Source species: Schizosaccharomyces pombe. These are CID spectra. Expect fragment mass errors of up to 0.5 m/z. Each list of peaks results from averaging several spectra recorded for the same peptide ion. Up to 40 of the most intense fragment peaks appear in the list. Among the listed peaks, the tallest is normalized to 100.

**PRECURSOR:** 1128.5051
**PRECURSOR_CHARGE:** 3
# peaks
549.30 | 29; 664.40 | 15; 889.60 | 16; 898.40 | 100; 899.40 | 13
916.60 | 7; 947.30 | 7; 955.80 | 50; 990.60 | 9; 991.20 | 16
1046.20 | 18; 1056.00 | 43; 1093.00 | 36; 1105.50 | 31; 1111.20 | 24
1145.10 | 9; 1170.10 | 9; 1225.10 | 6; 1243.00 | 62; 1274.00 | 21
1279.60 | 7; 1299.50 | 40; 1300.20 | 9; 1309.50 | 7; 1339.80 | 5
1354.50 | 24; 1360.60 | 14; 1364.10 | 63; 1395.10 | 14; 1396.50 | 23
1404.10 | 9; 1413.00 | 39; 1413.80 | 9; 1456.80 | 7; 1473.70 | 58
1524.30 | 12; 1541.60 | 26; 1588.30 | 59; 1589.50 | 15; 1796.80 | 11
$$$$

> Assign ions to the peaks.
549.30  y4
664.40  y5 +D
990.60  y7 +YY
1105.50  y8 +D
1339.80  y10 +SF
1396.50  y11 +G
898.40  y15 2+
955.80  y16 2+ +D
991.20  y17 2+ +A
1056.00  y18 2+ +E
1243.00  y21 2+ +M[Oxidation]VQ
1299.50  y22 2+ +L
1364.10  y23 2+ +Q
1413.00  y24 2+ +V
1473.70  b13
1360.60  b24 2+
1541.60  b27 2+ +DFV
889.60  y15-H2O 2+
1111.20  y19-H2O 2+
1354.50  y23-H2O 2+
1404.10  y24-H2O 2+
1456.80  b13-NH3

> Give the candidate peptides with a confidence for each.
LSDNEVQLM[Oxidation]VQEADPTNSGSFDYYDFVQR
ID confidence: 0.99